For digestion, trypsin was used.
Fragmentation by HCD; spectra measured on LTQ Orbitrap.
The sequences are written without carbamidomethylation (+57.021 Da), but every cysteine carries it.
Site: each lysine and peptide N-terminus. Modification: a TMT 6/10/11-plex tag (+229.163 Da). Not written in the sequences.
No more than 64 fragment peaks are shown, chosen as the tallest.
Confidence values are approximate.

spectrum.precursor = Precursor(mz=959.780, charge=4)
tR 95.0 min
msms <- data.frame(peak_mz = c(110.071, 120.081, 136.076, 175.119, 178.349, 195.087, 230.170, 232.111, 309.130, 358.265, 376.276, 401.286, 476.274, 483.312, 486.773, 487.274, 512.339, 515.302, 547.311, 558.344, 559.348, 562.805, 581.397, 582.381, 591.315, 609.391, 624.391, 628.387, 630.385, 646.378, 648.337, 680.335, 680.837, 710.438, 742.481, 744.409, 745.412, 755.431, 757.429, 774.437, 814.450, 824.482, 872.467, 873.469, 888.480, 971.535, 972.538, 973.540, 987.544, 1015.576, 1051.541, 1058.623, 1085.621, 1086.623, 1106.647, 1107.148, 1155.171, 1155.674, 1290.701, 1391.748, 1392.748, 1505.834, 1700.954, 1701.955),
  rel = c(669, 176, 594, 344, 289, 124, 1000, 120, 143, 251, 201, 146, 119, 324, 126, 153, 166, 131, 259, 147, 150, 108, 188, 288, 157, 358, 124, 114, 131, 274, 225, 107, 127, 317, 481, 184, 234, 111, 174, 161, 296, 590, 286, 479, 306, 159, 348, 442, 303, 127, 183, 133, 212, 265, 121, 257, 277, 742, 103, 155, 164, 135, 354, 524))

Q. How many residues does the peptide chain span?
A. 31 residues long.

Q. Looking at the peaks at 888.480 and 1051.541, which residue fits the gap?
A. The residue mass of tyrosine (Y) is 163.063, which matches the gap of 163.061.

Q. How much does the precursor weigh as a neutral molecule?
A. 3835.091 Da, found by subtracting 1.00728 from the m/z and multiplying the difference by 4.

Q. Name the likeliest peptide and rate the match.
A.
1. M(ox)VAVQNYHGNPAPPGKPVLTFQTGDVIELLR: 0.99

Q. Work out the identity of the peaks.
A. immonium H = 110.071, immonium F = 120.081, immonium Y = 136.076, y1 = 175.119, tag ion = 230.170, int. HGN = 309.130, y3 = 401.286, b2 = 476.274, b3-CH4SO = 483.312, int. PGK = 512.339, b3 = 547.311, b4-CH4SO = 582.381, int. PPGK = 609.391, b4 = 646.378, b10++ = 680.335, b10++ M+1 = 680.837, b5-CH4SO = 710.438, y6 = 742.481, y13-NH3++ = 744.409, b5 = 774.437, b6-CH4SO = 824.482, b6 = 888.480, b7-CH4SO = 987.544, y9 = 1015.576, b7 = 1051.541, y18++ = 1106.647, y18++ M+1 = 1107.148, y19++ = 1155.171, y19++ M+1 = 1155.674, y11 = 1290.701, y12 = 1391.748, y12 M+1 = 1392.748, y15 = 1700.954, y15 M+1 = 1701.955